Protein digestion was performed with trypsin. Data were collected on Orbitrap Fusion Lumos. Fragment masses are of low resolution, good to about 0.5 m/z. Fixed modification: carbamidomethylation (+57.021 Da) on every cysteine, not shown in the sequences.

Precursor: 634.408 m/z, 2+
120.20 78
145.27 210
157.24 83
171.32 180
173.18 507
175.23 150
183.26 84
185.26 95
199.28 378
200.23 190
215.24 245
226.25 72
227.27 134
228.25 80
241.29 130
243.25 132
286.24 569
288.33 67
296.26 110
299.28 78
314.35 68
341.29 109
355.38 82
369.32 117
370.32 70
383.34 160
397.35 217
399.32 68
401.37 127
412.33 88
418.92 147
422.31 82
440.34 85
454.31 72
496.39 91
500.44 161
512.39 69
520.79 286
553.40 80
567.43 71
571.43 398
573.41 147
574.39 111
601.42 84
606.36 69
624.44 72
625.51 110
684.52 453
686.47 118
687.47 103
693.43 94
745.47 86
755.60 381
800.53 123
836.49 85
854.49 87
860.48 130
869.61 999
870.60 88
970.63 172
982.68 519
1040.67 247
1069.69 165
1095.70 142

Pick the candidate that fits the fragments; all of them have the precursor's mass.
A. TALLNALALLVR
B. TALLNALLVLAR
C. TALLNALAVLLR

C, TALLNALAVLLR. Compare the matched b and y ions: 11 for A, 10 for B and 13 for C.

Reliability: 0.99
Annotation: y_1 (175.23); y_2 (288.33); y_3 (401.37); y_4 (500.44); y_5 (571.43); y_6 (684.52); y_7 (755.60); y_8 (869.61); y_9 (982.68); y_10 (1095.70); b_2 (173.18); b_3 (286.24); b_4 (399.32); y_1-H2O (157.24); y_3-H2O (383.34); y_5-H2O (553.40); b_5-NH3 (496.39); b_6-NH3 (567.43); a_2 (145.27); prec-H2O++ (625.51); y_8 isotope (870.60)